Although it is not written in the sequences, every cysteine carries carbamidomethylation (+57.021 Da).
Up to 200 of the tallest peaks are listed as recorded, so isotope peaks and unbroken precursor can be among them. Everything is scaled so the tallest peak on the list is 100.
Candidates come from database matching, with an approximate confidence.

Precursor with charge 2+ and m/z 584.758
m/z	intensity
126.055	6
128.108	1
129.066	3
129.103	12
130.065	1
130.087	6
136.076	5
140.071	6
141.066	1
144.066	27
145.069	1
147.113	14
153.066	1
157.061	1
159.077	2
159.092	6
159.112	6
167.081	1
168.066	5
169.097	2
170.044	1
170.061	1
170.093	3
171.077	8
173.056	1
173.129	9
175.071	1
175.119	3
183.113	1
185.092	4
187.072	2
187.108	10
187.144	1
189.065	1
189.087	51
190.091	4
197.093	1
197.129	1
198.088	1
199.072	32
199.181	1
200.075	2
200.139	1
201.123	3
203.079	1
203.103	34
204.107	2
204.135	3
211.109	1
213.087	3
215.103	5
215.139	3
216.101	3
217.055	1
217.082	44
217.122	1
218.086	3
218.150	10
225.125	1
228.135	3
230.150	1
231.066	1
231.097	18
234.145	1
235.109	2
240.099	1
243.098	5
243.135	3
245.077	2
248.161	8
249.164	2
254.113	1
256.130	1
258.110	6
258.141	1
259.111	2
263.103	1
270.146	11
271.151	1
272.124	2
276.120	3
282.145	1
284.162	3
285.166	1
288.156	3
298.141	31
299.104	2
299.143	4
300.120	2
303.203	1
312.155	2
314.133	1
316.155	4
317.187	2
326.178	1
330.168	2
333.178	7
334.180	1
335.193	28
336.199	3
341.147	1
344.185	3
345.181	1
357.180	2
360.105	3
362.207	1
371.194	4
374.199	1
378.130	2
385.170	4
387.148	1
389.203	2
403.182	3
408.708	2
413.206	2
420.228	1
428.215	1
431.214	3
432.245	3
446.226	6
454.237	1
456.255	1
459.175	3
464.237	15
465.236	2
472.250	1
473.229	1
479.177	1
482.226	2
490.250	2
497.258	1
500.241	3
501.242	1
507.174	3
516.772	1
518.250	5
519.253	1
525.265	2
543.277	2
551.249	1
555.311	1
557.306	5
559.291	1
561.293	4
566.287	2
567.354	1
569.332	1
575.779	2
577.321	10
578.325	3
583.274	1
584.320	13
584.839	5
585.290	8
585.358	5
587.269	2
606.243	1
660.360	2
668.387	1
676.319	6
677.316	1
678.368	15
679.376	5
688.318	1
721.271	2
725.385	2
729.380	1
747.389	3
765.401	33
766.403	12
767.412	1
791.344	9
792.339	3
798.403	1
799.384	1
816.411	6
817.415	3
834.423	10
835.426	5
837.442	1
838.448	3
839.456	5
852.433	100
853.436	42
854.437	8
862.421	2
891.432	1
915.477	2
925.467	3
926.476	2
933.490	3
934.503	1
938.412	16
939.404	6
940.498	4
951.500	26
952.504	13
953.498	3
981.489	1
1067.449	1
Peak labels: {"147.113": "y1", "218.150": "y2", "333.178": "y3", "432.245": "y4", "561.293": "y5", "676.319": "y6", "791.344": "y7", "938.412": "y8", "1067.449": "y9", "231.097": "b2", "129.103": "y1-H2O", "130.087": "y1-NH3", "200.139": "y2-H2O", "201.123": "y2-NH3", "316.155": "y3-NH3", "543.277": "y5-H2O", "213.087": "b2-H2O", "203.103": "a2", "204.107": "a2 13C", "334.180": "y3 13C", "677.316": "y6 13C"}
Likeliest peptide: TEFDDEVDAK 0.99
Elemental formula: C49H73N11O22
Calculated monoisotopic mass: 1167.4932 Da
Observed mass: 1167.501 Da
Stretches of unproven order: none
Likely also present: DTVSSTLESTK (2+), giving b2 217.082, y2 248.161, y3 335.193, b4 403.182, y4 464.237, y5 577.321, y6 678.368, y7 765.401, y8 852.433, y9 951.500

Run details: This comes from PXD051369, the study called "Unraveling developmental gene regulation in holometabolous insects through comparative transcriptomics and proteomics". The sample comes from Bombyx mori. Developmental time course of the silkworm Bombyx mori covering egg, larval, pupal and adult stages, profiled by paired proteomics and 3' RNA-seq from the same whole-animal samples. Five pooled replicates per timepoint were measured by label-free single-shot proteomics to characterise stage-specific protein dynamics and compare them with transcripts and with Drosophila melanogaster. Sample conditions: material: whole animal; time: pupa, day 3 post-pupation; stage: pupa. The peptides result from digestion with trypsin. Setup: Orbitrap Exploris 480, HCD.